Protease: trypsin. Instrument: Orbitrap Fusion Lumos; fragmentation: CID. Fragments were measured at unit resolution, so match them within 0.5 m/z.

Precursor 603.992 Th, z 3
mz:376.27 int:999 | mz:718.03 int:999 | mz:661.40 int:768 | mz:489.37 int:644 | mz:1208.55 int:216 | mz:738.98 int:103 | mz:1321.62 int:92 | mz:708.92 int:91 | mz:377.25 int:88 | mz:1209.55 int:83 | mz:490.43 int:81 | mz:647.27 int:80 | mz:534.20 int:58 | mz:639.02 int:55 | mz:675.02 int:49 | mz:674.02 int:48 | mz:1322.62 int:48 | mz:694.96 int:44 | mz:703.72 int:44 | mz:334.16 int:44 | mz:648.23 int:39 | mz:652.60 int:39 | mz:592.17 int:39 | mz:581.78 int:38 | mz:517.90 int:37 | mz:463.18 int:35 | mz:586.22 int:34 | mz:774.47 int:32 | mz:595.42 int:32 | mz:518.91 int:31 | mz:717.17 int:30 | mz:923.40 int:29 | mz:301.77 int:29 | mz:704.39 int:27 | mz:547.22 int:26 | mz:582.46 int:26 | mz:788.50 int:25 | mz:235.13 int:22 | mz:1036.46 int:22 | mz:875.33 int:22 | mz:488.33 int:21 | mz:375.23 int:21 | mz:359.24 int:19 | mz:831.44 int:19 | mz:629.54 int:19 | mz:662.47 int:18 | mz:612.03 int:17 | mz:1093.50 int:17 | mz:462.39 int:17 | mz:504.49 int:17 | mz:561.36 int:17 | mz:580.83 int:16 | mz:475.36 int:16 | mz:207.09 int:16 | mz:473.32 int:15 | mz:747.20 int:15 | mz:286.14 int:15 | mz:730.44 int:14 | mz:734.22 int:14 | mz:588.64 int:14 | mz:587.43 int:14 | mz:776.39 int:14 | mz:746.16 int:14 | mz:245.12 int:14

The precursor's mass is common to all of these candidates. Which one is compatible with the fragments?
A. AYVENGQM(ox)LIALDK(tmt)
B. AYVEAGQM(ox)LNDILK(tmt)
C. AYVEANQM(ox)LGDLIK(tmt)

Answer: C

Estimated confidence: firm, 99%
Fragment matches:
mz,ion
376.27,y1+
718.03,b13++
661.40,b12++
489.37,y2+
1208.55,b11+
738.98,y11++
1321.62,b12+
708.92,b13-H2O++
377.25,y1+ M+1
1209.55,b11+ M+1
490.43,y2+ M+1
534.20,b5+
639.02,y9++
1322.62,b12+ M+1
334.16,b3+
581.78,y8++
517.90,y7++
463.18,b4+
774.47,y5+
923.40,b8+
301.77,y3++
547.22,b10++
788.50,y12++
235.13,b2+
1036.46,b9+
1093.50,b10+
776.39,b7+